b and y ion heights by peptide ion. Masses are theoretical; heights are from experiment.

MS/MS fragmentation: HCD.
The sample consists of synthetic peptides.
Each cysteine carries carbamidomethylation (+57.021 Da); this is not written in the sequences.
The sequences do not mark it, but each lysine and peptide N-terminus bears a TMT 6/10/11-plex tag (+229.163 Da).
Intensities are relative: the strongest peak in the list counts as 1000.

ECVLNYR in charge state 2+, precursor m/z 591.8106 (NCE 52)
175.119; 650 y1,
338.182; 120 y2,
359.213; 540 b1,
452.225; 50 y3,
519.243; 1000 b2,
565.309; 50 y4,
618.312; 270 b3,
664.378; 20 y5,
731.396; 60 b4,
824.408; 20 y6,
845.439; 20 b5

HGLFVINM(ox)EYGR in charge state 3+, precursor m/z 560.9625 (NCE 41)
175.119; 130 y1,
184.118; 70 b1++,
212.629; 80 b2++,
232.140; 100 y2,
269.171; 120 b3++,
342.705; 110 b4++,
367.229; 170 b1,
392.239; 10 b5++,
395.204; 270 y3,
424.251; 530 b2,
524.246; 130 y4,
537.335; 1000 b3,
671.282; 40 y5,
684.403; 680 b4,
783.471; 180 b5,
785.325; 90 y6,
896.556; 10 b6,
898.409; 30 y7

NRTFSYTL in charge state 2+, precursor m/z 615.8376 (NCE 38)
132.102; 380 y1,
233.150; 1000 y2,
344.213; 110 b1,
374.719; 160 b4++,
418.235; 660 b5++,
444.235; 10 y7++,
499.766; 600 b6++,
550.290; 680 b7++,
748.430; 50 b4,
835.462; 170 b5,
887.462; 30 y7,
998.526; 120 b6,
1099.573; 20 b7